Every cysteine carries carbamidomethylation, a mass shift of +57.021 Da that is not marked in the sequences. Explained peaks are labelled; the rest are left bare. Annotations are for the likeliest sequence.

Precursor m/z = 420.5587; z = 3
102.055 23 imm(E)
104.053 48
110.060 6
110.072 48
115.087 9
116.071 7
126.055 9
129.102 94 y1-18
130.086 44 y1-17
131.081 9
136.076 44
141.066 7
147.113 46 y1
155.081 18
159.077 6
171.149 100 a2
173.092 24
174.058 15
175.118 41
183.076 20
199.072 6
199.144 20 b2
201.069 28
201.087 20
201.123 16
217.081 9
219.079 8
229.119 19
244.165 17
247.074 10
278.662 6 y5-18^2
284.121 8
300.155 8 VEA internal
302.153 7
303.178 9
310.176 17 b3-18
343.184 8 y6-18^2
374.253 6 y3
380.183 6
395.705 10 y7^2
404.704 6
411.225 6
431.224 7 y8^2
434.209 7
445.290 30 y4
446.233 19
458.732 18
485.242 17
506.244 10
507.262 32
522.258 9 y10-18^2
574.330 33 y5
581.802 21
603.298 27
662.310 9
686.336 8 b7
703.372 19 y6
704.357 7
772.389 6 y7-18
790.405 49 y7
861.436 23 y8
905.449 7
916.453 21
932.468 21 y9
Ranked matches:
* VVEAASEEAARK	99%
Molecular formula: C52H90N16O20
Calculated monoisotopic mass: 1258.6517 Da
Precursor mass error: +2.0 ppm
Cleavages seen: 9 of 11
From protein: Arginine biosynthesis bifunctional protein ArgJ, mitochondrial (B9K17.150, A7UWD5)
Position in protein: 335-346
Observed mass: 1258.654 Da
Order not shown by the fragments: A10-R11

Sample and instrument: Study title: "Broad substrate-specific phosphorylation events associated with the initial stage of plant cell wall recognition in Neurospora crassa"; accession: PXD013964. Species sampled: Neurospora crassa. Enzyme used for proteolysis: trypsin. Recorded on Q Exactive.